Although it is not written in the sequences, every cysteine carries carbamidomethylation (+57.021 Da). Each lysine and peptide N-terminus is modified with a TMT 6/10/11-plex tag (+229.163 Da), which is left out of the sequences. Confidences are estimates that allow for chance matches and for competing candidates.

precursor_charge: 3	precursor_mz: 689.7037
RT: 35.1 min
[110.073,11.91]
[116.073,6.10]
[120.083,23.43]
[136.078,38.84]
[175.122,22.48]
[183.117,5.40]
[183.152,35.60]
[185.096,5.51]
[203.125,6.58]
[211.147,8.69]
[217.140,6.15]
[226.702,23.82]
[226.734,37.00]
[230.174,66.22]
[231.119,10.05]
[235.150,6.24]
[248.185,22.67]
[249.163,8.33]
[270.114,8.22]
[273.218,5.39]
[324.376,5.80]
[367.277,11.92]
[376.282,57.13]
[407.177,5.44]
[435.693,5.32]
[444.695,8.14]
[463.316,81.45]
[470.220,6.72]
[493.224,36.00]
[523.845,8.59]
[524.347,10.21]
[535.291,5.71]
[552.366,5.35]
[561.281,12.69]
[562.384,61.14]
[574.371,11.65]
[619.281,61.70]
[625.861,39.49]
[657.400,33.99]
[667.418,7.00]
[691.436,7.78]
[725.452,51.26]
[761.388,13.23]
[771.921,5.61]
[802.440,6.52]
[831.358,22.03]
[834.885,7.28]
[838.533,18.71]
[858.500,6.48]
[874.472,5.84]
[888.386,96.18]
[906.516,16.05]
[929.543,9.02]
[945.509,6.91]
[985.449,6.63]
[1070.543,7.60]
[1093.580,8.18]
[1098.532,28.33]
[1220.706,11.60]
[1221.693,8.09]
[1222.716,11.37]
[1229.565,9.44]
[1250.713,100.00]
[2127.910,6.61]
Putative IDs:
1. NCDPDGPLMLYVSK (99%)
Elemental formula: C85[13C]8H149N19[15N]2O27S2
Calculated monoisotopic mass: 2066.0582 Da
Share of listed intensity explained: 51%
Cleavages seen: 10 of 13
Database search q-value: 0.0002
Precursor neutral mass: 2066.089 Da
Residues whose order the peaks leave open: N1-D3, P4-D5
Peak labels: Y immonium 136.078; internal PL-CO 183.152; internal PL 211.147; intact tag 230.174; internal PDG 270.114; y1 376.282; y2 463.316; y3 562.384; b3 619.281; y4 725.452; b5 831.358; y5 838.533; b6 888.386; b7 985.449; a8 1070.543; b8 1098.532; b9 1229.565

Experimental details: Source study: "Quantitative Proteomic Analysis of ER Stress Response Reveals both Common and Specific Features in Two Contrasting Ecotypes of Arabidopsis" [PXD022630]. The sample was taken from Arabidopsis thaliana. Recorded for this sample: material: whole seedlings. Proteolysis was carried out with trypsin. Fragmentation by HCD; spectra measured on Q Exactive.